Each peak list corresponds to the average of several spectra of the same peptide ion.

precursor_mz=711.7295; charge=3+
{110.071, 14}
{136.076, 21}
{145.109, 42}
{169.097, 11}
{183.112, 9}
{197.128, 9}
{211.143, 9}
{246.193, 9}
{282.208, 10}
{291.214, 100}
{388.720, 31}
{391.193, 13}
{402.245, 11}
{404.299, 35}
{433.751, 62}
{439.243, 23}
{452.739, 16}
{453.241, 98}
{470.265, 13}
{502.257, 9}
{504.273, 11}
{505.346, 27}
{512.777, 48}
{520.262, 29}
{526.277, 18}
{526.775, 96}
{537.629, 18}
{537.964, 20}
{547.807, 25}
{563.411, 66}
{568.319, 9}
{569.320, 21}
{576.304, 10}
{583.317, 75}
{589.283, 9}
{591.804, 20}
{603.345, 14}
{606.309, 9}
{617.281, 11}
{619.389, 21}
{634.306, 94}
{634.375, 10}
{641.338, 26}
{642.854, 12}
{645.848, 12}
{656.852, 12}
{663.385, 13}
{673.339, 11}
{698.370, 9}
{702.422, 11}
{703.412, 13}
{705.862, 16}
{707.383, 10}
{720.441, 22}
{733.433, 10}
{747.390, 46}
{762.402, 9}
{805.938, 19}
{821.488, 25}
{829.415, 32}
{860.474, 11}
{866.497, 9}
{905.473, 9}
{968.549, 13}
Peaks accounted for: cleaved tag (145.11); y1 (291.21); b4^2 (388.72); y6-18^2 (402.25); y2 (404.30); b5^2 (453.24); y3 (505.35); b6^2 (526.78); b7^2 (583.32); y4 (619.39); b8^2 (656.85); b9-18^2 (698.37); y5-18 (702.42); y5-17 (703.41); y5 (720.44); y6 (821.49); b5 (905.47); y7 (968.55)
Leading candidate: [+144.1021]-MNK[+144.1021]NEFLFTTNTLK[+144.1021] (high)
Monoisotopic mass: 2132.1665 Da; Matched intensity: 42%; Residues the ladder does not order: M1-N4

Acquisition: Organism(s): Plasmodium falciparum. How were the ions fragmented? By HCD.